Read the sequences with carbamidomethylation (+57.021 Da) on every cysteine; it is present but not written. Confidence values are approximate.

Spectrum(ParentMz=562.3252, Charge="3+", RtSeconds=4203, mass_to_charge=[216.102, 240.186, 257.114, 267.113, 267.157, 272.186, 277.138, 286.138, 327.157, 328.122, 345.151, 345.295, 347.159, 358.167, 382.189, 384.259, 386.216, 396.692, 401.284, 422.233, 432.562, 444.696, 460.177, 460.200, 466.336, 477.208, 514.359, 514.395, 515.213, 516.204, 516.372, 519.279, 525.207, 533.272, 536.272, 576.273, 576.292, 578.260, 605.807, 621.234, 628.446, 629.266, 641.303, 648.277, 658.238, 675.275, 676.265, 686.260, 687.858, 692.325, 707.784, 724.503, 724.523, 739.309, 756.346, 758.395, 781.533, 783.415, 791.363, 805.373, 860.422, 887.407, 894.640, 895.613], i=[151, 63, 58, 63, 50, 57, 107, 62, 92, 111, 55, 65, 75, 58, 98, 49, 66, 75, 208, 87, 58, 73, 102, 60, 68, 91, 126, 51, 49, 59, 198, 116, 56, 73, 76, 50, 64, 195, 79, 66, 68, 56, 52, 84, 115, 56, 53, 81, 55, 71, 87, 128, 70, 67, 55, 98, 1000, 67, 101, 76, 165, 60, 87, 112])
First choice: NTFNTNVIGPLLIIR (99%)
Mods: none | Molecular formula: C77H129N21O21 | Calculated mass: 1683.9672 Da | Error: -8.0 ppm | Matched intensity: 34% | Bonds covered: 7 of 14 | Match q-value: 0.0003 | Measured neutral mass: 1683.954 Da
What each peak is: 401.284: y(3)+, 724.503: y(6)+, 781.533: y(7)+, 216.102: b(2)+, 477.208: b(4)+, 578.260: b(5)+, 791.363: b(7)+, 384.259: y(3)-NH3+, 345.151: b(3)-H2O+, 460.177: b(4)-NH3+, 675.275: b(6)-NH3+

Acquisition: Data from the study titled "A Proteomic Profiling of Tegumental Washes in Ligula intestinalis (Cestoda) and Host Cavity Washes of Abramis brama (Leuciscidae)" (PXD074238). The sample: extract: PBS wash with protease inhibitors. Proteolytic enzyme: trypsin. The spectra were recorded on timsTOF Pro.